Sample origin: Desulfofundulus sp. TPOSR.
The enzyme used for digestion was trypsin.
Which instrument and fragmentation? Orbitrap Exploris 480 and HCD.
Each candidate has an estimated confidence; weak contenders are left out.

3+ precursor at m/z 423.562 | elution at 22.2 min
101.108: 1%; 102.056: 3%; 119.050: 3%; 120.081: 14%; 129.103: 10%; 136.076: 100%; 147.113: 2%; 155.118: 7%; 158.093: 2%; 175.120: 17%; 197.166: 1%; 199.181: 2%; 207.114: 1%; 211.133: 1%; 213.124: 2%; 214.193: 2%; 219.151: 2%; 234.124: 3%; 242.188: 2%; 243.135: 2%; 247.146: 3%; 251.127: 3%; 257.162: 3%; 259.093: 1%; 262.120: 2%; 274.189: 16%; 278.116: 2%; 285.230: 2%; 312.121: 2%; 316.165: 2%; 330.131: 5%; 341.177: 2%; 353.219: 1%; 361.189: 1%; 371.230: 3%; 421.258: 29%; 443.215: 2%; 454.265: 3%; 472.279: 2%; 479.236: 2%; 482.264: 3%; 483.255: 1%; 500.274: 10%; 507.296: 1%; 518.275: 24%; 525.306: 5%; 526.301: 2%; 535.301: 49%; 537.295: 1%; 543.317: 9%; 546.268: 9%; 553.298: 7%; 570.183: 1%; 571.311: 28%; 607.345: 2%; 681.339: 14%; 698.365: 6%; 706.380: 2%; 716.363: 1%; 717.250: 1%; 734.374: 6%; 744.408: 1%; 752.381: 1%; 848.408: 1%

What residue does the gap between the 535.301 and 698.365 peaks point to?
The gap is 163.064, which matches tyrosine (Y), residue mass 163.063.

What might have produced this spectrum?
KIEEAYNFVR
Certainty: 99%

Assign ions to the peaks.
175.12: y1; 274.19: y2; 421.26: y3; 211.13: y3++; 535.30: y4; 698.37: y5; 242.19: b2; 371.23: b3; 500.27: b4; 571.31: b5; 734.37: b6; 158.09: y1-NH3; 257.16: y2-NH3; 518.28: y4-NH3; 681.34: y5-NH3; 752.38: y6-NH3; 353.22: b3-H2O; 482.26: b4-H2O; 553.30: b5-H2O; 716.36: b6-H2O; 101.11: a1; 214.19: a2; 472.28: a4; 543.32: a5; 706.38: a6; 219.15: internal-FV-CO; 234.12: internal-NF-CO; 243.14: internal-IE; 247.15: internal-FV; 259.09: internal-EE; 262.12: internal-NF; 278.12: internal-YN; 312.12: internal-EEA-H2O; 330.13: internal-EEA; 361.19: internal-NFV; 443.22: internal-IEEA; 102.06: immonium E; 120.08: immonium F; 136.08: immonium Y